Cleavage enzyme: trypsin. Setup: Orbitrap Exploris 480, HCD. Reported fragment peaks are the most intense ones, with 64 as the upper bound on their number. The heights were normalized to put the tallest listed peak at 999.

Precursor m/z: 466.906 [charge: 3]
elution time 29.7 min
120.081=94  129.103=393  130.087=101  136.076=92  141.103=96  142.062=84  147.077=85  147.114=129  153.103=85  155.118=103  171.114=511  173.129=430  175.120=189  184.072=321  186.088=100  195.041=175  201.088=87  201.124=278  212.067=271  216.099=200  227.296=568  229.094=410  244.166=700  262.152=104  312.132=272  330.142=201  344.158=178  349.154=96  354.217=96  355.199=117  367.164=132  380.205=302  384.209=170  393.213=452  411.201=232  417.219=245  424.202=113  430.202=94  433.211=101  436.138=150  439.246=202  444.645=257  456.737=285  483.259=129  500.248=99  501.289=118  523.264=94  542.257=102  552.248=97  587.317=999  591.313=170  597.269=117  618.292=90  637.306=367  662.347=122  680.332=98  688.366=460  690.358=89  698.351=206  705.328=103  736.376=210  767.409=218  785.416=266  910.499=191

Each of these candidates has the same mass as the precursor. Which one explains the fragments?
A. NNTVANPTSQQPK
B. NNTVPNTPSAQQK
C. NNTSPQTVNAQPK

Answer: A, NNTVANPTSQQPK. Matching the b and y ions to the spectrum gives 9 for A, 4 for B and 4 for C.

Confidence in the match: 99%
Peak labels:
* 129.103 = y1-H2O+
* 130.087 = y1-NH3+
* 147.114 = y1+
* 212.067 = b2-NH3+
* 229.094 = b2+
* 244.166 = y2+
* 312.132 = b3-H2O+
* 330.142 = b3+
* 344.158 = internal SQQ
* 354.217 = y3-H2O+
* 355.199 = y3-NH3+
* 384.209 = y7-H2O++
* 393.213 = y7++
* 411.201 = b4-H2O+
* 483.259 = y4-NH3+
* 500.248 = b5+
* 542.257 = internal PTSQQ
* 587.317 = y5+
* 597.269 = b6-NH3+
* 688.366 = y6+
* 767.409 = y7-H2O+
* 785.416 = y7+